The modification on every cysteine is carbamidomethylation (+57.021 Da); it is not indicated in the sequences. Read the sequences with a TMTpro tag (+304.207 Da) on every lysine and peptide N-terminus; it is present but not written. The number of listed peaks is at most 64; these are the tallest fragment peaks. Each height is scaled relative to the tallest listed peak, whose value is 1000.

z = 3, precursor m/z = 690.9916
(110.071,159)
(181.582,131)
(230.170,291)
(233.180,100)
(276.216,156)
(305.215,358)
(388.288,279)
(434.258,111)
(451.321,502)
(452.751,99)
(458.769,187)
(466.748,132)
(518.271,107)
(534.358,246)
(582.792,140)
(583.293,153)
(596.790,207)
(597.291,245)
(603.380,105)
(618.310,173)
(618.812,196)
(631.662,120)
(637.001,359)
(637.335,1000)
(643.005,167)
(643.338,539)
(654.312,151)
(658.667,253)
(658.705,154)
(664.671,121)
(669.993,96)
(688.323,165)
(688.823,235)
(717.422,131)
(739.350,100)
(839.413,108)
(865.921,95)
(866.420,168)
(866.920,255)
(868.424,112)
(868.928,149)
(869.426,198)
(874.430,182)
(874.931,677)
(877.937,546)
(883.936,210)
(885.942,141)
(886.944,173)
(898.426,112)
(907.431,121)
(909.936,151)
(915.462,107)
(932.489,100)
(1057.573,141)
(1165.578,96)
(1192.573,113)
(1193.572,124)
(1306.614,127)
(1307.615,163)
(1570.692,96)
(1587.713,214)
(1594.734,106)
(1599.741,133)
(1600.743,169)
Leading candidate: ERNNNMENS[Phospho]M[Oxidation]K
P(correct): 90%
Formula: C67[13C]14H138N21[15N]4O31PS2 | Intensity explained: 23% | Bonds covered: 5 of 10 | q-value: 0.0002 | Source protein: RNA-binding protein, putative (PF3D7_0927600, Q8I2N3) | Location: 368-378 | Measured neutral mass: 2069.953 Da | Order taken from the database: R2-N5, M6-E7, S9-M10
Labelled peaks:
(110.071,159) <?>
(181.582,131) <?>
(230.170,291) <?>
(233.180,100) <?>
(276.216,156) <?>
(305.215,358) <cleaved tag>
(388.288,279) <?>
(434.258,111) <b1>
(451.321,502) <y1>
(452.751,99) <?>
(458.769,187) <?>
(466.748,132) <b5^2+>
(518.271,107) <?>
(534.358,246) <y2-64>
(582.792,140) <?>
(583.293,153) <?>
(596.790,207) <b7^2+>
(597.291,245) <b7^2+ iso1>
(603.380,105) <?>
(618.310,173) <?>
(618.812,196) <?>
(631.662,120) <?>
(637.001,359) <?>
(637.335,1000) <?>
(643.005,167) <?>
(643.338,539) <?>
(654.312,151) <?>
(658.667,253) <?>
(658.705,154) <?>
(664.671,121) <?>
(669.993,96) <?>
(688.323,165) <b9-98^2+>
(688.823,235) <b9-98^2+ iso1>
(717.422,131) <?>
(739.350,100) <?>
(839.413,108) <?>
(865.921,95) <?>
(866.420,168) <?>
(866.920,255) <?>
(868.424,112) <?>
(868.928,149) <?>
(869.426,198) <?>
(874.430,182) <?>
(874.931,677) <?>
(877.937,546) <?>
(883.936,210) <?>
(885.942,141) <?>
(886.944,173) <?>
(898.426,112) <?>
(907.431,121) <?>
(909.936,151) <?>
(915.462,107) <b5-17>
(932.489,100) <b5>
(1057.573,141) <?>
(1165.578,96) <?>
(1192.573,113) <b7>
(1193.572,124) <b7 iso1>
(1306.614,127) <b8>
(1307.615,163) <b8 iso1>
(1570.692,96) <?>
(1587.713,214) <?>
(1594.734,106) <?>
(1599.741,133) <?>
(1600.743,169) <?>

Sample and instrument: Species of origin: Plasmodium falciparum 3D7. Sample conditions: strain: 3D7; material: schizonts; treatment: compound 2 for 2 h then washout for 15 min; extract: phosphopeptides (SMOAC TiO2 and Fe-NTA), high pH reversed-phase fraction; tmt mix: PKG-GFP control, pkg T695A and pkg T695E lines (rapamycin treated), 3 biological x 2 technical replicates; fraction: 4. Digestion was done with trypsin. Run on Orbitrap Eclipse, fragmented with HCD.